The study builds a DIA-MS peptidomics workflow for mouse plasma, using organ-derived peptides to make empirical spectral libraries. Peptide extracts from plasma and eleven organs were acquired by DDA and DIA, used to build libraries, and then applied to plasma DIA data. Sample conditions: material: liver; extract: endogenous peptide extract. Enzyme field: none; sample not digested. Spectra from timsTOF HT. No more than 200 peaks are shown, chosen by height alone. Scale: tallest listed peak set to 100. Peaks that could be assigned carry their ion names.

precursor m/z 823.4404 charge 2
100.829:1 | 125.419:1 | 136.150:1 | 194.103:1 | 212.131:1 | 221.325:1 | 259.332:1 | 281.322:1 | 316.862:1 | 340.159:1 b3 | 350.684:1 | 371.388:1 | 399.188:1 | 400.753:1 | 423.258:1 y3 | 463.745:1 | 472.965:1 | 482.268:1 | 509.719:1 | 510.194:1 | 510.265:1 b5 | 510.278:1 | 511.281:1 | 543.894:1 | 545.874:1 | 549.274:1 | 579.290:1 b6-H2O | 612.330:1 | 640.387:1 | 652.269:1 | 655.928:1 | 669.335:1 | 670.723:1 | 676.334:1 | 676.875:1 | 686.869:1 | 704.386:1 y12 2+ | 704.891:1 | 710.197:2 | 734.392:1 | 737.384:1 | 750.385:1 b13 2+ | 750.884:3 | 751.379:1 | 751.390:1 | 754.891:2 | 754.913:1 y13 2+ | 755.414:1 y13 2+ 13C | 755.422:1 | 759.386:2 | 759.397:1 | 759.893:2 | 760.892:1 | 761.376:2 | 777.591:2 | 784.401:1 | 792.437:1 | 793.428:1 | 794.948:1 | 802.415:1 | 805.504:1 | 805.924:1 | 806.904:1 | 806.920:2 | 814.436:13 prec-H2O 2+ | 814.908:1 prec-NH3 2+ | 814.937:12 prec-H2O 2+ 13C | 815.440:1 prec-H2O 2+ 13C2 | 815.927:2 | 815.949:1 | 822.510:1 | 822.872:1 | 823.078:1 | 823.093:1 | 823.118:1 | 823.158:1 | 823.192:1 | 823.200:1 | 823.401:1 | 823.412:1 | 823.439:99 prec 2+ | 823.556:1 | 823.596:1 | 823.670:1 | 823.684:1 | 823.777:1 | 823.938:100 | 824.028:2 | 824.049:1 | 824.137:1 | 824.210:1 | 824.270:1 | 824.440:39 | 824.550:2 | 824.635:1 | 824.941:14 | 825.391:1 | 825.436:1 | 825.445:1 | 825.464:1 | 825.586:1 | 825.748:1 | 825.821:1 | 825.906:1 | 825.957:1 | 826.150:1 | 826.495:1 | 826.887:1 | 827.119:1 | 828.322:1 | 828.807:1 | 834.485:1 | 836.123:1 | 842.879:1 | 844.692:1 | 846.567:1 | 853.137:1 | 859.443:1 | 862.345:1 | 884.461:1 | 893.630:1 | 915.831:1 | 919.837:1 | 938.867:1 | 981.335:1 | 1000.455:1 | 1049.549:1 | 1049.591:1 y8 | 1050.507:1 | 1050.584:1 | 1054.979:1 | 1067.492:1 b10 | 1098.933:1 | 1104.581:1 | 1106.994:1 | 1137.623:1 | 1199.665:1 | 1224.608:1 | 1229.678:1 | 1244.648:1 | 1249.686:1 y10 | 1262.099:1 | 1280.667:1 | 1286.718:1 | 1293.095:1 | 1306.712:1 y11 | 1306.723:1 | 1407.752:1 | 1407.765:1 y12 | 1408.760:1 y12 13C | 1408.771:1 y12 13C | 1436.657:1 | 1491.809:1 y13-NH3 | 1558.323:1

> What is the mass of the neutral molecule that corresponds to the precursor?
The value is 1644.866 Da, the product of (m/z − 1.00728) and 2.

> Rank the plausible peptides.
#1 HTTGLSLNNERLYK: very high

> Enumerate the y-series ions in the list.
y3, y8, y10, y11, y12 and y13.

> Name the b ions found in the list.
b3, b5, b10 and b13.

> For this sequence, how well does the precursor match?
A theoretical m/z of 823.4365 puts the error at +4.8 ppm.

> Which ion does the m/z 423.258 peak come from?
m/z 423.258: y3, the last 3 residues (LYK), charge 1+.